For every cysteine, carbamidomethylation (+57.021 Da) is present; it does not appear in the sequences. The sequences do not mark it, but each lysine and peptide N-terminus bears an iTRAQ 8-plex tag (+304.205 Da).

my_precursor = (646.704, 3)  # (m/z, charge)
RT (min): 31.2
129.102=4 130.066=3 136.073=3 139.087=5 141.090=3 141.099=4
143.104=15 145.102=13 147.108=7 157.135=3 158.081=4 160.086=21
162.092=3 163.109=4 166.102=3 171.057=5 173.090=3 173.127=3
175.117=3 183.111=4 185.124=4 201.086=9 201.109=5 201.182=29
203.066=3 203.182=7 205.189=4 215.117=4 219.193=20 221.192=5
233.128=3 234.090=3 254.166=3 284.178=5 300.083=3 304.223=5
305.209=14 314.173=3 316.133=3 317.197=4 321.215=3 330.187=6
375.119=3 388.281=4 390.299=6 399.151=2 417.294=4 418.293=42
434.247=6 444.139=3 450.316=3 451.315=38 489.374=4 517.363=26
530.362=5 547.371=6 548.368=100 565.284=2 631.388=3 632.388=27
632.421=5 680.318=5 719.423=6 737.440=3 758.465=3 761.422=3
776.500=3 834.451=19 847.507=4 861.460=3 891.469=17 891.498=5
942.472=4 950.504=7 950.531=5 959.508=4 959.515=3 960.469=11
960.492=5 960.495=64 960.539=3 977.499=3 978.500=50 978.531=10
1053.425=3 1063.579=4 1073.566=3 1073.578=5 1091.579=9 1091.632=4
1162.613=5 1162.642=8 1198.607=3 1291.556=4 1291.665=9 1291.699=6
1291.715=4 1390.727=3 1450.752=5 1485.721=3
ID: LVDSDGSLAEVPK
Confidence in the match: 0.99
Not ruled out: n/a
Mods: only the fixed ones | Formula: C71[13C]14H144N20[15N]2O28 | Explained intensity: 55% | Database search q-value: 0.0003 | Residues whose order the peaks leave open: none
Interpreted peaks: 548.37 -> y2 | 960.50 -> b7-H2O | 978.50 -> b7 | 418.29 -> b1 | 451.32 -> y1 | 632.39 -> b3 | 517.36 -> b2 | 834.45 -> b5 | 891.47 -> b6 | 305.21 -> cleaved tag | 201.09 -> int(AE) | 1291.67 -> b10 | 1091.58 -> b8 | 950.50 -> a7 | 390.30 -> a1 | 719.42 -> b4 | 1073.58 -> b8-H2O | 1162.61 -> b9 | 847.51 -> y5 | 489.37 -> a2 | 1390.73 -> b11 | 173.09 -> int(AE-CO) | 758.47 -> y4-H2O | 203.07 -> int(DS)

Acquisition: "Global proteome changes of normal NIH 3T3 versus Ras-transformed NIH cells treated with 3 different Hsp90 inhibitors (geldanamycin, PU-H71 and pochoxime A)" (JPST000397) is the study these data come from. Organism: Mus musculus. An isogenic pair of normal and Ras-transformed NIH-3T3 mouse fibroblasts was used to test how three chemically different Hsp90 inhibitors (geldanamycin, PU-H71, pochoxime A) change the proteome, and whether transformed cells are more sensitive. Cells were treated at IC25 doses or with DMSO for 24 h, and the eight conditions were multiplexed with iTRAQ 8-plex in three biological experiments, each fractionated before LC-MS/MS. Conditions of this sample: material: cultured fibroblast cells; time: 24 h treatment; medium: DMEM with 10% fetal bovine serum; mixed in run: normal NIH-3T3 and Ras-transformed NIH-3T3 cells treated with vehicle (DMSO), geldanamycin, PU-H71 or pochoxime A. Digestion of the proteins employed trypsin. MS/MS acquired on TripleTOF 5600.